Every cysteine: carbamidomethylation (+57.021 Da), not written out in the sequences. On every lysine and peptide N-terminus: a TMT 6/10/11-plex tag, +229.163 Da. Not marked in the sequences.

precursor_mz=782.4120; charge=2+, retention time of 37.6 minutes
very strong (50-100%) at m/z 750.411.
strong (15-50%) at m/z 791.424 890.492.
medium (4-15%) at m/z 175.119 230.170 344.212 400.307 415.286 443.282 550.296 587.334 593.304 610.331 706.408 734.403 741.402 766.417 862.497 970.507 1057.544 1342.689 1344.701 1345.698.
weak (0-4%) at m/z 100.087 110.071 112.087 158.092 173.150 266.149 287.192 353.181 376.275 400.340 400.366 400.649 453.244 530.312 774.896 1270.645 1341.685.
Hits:
  GGVSGFGVPPASM[Oxidation]R	0.99
PTMs: oxidation on M13
Formula: C65[13C]4H111N18[15N]O20S
Monoisotopic mass: 1562.8078 Da
Precursor error: +1.1 ppm
Explained intensity: 75%
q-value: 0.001
Observed mass: 1562.809 Da
Marked peaks:
- 112.09: imm R-17
- 158.09: y1-17
- 175.12: y1
- 230.17: cleaved tag
- 266.15: internal PPA
- 287.19: b1
- 344.21: b2
- 353.18: internal PPAS
- 415.29: a3
- 443.28: b3
- 530.31: b4
- 587.33: b5
- 610.33: y6-64
- 706.41: a6
- 734.40: b6
- 750.41: precursor-64^2+
- 766.42: y8-64
- 791.42: b7
- 862.50: a8
- 890.49: b8
- 970.51: y10-64
- 1057.54: y11-64

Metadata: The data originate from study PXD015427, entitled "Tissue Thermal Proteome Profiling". Species sampled: Rattus norvegicus. Thermal proteome profiling is applied to tissues from animals dosed with the histone deacetylase inhibitor panobinostat, and to whole blood, to map proteome-wide thermal stability and organ-specific target and off-target engagement. Samples heated across a temperature range are multiplexed with TMT10 labels, so each run holds several temperature points. The enzyme used for digestion was trypsin. Fragmentation: HCD; instrument: Q Exactive.